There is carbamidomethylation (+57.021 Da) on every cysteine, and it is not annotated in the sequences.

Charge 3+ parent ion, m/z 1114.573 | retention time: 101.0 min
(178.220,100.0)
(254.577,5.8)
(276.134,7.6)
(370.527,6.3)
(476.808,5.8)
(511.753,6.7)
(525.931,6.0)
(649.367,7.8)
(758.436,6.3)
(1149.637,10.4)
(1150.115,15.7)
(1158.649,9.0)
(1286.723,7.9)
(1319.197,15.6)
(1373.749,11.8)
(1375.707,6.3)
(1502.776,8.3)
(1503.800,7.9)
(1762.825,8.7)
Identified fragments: {"758.436": "y(7)", "1158.649": "y(10) +SAK(+114.04)", "1286.723": "y(12) +GA", "1373.749": "y(13) +S", "1502.776": "y(14) +E", "1149.637": "y(21)(2+)", "1319.197": "y(24)(2+) +PNQ", "276.134": "b(2) +QF", "1375.707": "b(25)-H2O(2+)", "649.367": "int PNQPLV"}
Peptide matches:
#1 QFIDSNPNQPLVILEMESGASAK(+114.04)ALNEALK [0.90]
Explained intensity: 36%
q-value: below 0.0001
Protein: Alanine--tRNA ligase, cytoplasmic (AARS1, P49588)
Protein positions: 847-876

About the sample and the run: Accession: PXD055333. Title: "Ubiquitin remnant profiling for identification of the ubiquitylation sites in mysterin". Sample origin: Homo sapiens. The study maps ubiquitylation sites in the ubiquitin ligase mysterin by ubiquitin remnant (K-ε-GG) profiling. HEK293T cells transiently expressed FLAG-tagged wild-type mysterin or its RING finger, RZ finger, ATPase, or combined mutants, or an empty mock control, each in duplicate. Experimental condition: strain: HEK293T; material: cells; genotype: mysterin wild type overexpression; extract: K-ε-GG ubiquitin remnant peptide enrichment. Digestion: trypsin. Mass spectrometer Orbitrap Fusion Lumos, fragmentation HCD.